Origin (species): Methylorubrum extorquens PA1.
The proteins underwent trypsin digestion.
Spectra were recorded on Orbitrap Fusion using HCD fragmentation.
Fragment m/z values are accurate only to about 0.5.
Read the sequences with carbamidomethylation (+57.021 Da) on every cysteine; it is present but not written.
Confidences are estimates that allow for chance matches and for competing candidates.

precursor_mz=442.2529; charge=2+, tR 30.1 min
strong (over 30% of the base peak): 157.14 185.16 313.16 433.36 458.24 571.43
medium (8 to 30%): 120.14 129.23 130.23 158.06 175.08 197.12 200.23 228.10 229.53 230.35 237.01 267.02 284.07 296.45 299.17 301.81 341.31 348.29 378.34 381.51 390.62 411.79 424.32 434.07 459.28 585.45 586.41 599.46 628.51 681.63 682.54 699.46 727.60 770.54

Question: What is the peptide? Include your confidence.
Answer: LAQLPGER, 0.98

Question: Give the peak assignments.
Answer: [(175.08, "y1"), (458.24, "y4"), (571.43, "y5"), (699.46, "y6"), (770.54, "y7"), (185.16, "b2"), (313.16, "b3"), (157.14, "a2 or y1-H2O"), (433.36, "prec-H2O^2"), (459.28, "y4 iso1")]

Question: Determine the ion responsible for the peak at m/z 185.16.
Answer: Ion: b2. m/z: 185.16. Corresponds to the first 2 residues (LA), charge 1+.

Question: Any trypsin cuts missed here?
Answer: Missed sites: 0.

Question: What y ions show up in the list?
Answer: y1, y4, y5, y6 and y7.

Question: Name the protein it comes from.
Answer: Glutamate--cysteine ligase (KEC54_04505, A0AAX3WH24), residues 290 to 297 (shared; other genes: 2).